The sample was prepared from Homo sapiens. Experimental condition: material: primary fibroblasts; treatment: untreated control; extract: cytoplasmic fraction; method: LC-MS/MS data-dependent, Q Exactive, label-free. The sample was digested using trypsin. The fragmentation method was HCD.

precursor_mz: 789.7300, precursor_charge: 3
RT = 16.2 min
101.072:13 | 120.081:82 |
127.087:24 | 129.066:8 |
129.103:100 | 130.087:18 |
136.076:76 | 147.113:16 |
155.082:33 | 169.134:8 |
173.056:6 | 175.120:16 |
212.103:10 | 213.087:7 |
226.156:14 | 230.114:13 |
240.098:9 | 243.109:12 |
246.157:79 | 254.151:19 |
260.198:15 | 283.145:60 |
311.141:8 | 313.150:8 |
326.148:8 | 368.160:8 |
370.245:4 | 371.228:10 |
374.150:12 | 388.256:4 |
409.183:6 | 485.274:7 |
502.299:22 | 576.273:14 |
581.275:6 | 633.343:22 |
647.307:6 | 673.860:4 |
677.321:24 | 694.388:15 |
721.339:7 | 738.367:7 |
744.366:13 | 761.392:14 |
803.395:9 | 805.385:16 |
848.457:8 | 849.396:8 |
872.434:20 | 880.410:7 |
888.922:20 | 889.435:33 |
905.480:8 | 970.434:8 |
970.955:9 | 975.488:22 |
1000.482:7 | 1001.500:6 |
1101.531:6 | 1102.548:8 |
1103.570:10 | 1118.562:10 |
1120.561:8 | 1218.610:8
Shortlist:
  GPVKPTGGPGGGGTQ[Deamidated]TQQQMNQLK (medium)
  GPVKPTGGPGGGGTQTQQQMNQLK as its M+1 isotope (very low)
Source protein: Probable ATP-dependent RNA helicase DDX6 (DDX6, P26196)
Protein's organism: Homo sapiens
Explained peaks (first sequence): 101.07: immonium Q; 127.09: a2; 129.10: y1-H2O; 130.09: y1-NH3; 147.11: y1; 155.08: b2; 212.10: internal-GGP; 226.16: a3; 254.15: b3; 260.20: y2; 313.15: internal-PTGG; 326.15: internal-PGGGG; 370.25: y3-H2O; 371.23: y3-NH3; 374.15: internal-QMN; 388.26: y3; 485.27: y4-NH3; 502.30: y4; 633.34: y5; 694.39: b8; 738.37: y22^3; 744.37: y6-NH3; 761.39: y6; 848.46: b10; 872.43: y7-NH3; 905.48: b11; 1000.48: y8-NH3; 1001.50: b13-H2O; 1101.53: y9-NH3; 1102.55: b14-H2O; 1118.56: y9; 1120.56: b14